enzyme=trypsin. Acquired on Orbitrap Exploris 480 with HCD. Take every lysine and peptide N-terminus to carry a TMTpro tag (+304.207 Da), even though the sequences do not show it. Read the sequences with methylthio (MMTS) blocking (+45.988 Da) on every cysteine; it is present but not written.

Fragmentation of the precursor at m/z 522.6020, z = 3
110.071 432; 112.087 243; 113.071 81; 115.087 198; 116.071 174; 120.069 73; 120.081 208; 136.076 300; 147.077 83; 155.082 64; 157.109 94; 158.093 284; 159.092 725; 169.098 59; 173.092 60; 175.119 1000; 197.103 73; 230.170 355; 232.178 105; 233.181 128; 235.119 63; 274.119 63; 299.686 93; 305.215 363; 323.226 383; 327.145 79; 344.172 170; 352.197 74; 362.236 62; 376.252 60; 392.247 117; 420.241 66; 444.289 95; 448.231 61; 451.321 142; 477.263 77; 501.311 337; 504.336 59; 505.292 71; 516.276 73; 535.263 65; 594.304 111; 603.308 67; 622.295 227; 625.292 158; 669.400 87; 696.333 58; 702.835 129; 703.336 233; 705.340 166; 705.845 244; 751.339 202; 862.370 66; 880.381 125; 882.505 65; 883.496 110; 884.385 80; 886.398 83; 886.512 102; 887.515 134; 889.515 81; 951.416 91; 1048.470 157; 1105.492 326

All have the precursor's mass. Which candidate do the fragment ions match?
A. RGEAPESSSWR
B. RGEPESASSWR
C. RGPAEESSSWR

It is C, RGPAEESSSWR.

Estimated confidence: 99%
Ions assigned:
175.119  y1
448.231  y3
535.263  y4
622.295  y5
751.339  y6
880.381  y7
951.416  y8
1048.470  y9
1105.492  y10
516.276  b7(2+)
603.308  b9(2+)
157.109  y1-H2O
158.093  y1-NH3
344.172  y2-NH3
862.370  y7-H2O
501.311  b2-NH3
299.686  b3-NH3(2+)
669.400  b4-NH3
594.304  b9-H2O(2+)
155.082  internal GP
169.098  internal PA
274.119  internal SW
112.087  imm R-NH3
159.092  imm W
305.215  intact tag